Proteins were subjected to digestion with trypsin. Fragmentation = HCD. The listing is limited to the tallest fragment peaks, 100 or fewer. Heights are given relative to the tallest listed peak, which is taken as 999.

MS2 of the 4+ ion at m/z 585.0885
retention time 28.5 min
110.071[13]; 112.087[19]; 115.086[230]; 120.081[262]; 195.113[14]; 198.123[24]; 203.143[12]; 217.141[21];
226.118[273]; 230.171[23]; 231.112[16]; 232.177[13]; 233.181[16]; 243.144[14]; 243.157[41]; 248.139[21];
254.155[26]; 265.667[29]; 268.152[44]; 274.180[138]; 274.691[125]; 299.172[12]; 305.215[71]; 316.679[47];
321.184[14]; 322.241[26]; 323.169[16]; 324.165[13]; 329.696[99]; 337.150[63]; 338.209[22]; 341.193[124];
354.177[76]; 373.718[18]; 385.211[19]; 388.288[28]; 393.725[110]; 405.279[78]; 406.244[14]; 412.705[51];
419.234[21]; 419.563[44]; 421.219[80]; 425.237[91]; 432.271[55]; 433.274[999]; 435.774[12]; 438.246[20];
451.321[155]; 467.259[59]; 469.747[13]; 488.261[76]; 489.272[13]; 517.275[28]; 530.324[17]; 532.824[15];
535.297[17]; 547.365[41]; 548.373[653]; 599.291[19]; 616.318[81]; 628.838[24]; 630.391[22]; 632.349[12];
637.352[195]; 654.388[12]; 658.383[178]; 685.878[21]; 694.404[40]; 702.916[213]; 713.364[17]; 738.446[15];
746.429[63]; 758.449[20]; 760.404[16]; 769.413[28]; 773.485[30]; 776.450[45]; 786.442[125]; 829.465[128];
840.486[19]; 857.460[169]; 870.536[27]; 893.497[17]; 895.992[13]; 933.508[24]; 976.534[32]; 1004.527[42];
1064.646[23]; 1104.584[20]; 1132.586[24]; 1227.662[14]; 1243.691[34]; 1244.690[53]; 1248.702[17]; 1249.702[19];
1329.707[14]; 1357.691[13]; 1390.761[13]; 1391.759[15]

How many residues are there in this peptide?
It contains 15 residues.

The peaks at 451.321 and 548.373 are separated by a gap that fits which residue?
Subtraction gives 97.052, which matches the residue mass of proline (P) (97.053).

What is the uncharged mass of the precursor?
Neutral mass = 4 × (m/z − 1.00728) = 2336.325 Da.

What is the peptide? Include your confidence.
1) [+304.2071]-QPQQFPSRPPPPQPK[+304.2071], probability 99%

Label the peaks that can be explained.
112.087 = Imm-R-NH3, 120.081 = Imm-F, 195.113 = PP internal, 198.123 = PQ-CO internal, 226.118 = PQ internal, 274.691 = y2 2+, 305.215 = cleaved tag, 323.169 = PPQ internal, 341.193 = PSR internal, 354.177 = PQQ internal, 405.279 = a1, 433.274 = b1, 435.774 = y5 2+, 438.246 = PSRP internal, 451.321 = y1, 488.261 = FPSR internal, 517.275 = PPPPQ internal, 530.324 = b2, 532.824 = y7 2+, 535.297 = PSRPP internal, 548.373 = y2, 628.838 = b8-NH3 2+, 630.391 = a3, 632.349 = PSRPPP internal, 637.352 = b8 2+, 654.388 = y9 2+, 658.383 = b3, 685.878 = b9 2+, 694.404 = y10-NH3 2+, 702.916 = y10 2+, 758.449 = a4, 769.413 = b4-NH3, 773.485 = y4, 776.450 = y11 2+, 786.442 = b4, 840.486 = y12 2+, 870.536 = y5, 895.992 = y13-NH3 2+, 933.508 = b5, 1064.646 = y7

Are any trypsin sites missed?
No.

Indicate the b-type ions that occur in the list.
b1, b2, b3, b4, b5, b8 and b9.

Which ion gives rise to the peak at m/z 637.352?
The peak at m/z 637.352 belongs to b8 2+, i.e. the first 8 residues (QPQQFPSR), charge 2+.

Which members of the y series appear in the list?
y1, y2, y4, y5, y7, y9, y10, y11 and y12.